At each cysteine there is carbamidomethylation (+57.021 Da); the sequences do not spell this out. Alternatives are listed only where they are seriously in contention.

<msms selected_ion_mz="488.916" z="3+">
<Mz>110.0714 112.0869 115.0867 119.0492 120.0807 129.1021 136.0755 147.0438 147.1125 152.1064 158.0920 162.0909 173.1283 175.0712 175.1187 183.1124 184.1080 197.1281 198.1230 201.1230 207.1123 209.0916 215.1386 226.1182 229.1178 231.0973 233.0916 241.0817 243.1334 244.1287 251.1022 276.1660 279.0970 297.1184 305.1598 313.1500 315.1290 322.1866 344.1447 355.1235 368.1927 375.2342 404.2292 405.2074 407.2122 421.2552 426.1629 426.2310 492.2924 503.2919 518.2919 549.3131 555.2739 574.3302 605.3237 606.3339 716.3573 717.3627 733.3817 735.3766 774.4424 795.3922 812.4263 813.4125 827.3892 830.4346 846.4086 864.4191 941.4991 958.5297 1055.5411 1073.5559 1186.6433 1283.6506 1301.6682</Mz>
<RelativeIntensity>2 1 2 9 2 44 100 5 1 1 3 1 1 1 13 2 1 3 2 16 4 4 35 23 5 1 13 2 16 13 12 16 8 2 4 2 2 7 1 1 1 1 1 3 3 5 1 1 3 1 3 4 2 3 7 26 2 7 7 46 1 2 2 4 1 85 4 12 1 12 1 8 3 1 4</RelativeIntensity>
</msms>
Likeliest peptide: YDIDKPQSLETR - 0.99
Cleavages seen: 11 of 11 | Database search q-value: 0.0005 | Neutral mass: 1463.726 Da
Identified fragments: Imm-Y at 136.0755; y7 at 830.4346; int(LE-CO) at 215.1386; int(PQ) at 226.1182; y2 at 276.1660; int(SL) at 201.1230; int(LE) at 243.1334; int(DK) at 244.1287; y1 at 175.1187; y8 at 958.5297; a2 at 251.1022; y9 at 1073.5559; b2 at 279.0970; y5 at 605.3237; y6 at 733.3817; int(DI) at 229.1178; y11 at 1301.6682; y7-NH3 at 813.4125; y7-NH3++ at 407.2122; y10 at 1186.6433; y4 at 518.2919; y1-NH3 at 158.0920; y3 at 405.2074; int(PQS) at 313.1500; int(PQ-CO) at 198.1230; y6-NH3 at 716.3573; y7-H2O at 812.4263; int(PQSLE) at 555.2739; int(SL-H2O) at 183.1124; y8-NH3 at 941.4991; int(DID) at 344.1447; y11-H2O at 1283.6506; y9-H2O at 1055.5411; int(SL-CO) at 173.1283; Imm-R-NH3 at 112.0869; int(ET) at 231.0973; int(PQSL) at 426.2310

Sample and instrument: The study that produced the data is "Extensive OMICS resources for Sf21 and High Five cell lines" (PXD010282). Species in the dataset: Spodoptera frugiperda and Trichoplusia ni. Conditions of this sample: strain: Sf21; material: cells; extract: tryptic peptides, high pH reversed-phase prefractionated; method: MaxQuant Andromeda peak list, HCD FTMS. The enzyme used for digestion was trypsin. Fragment peaks have been charge-reduced to 1+ wherever their charge could be determined.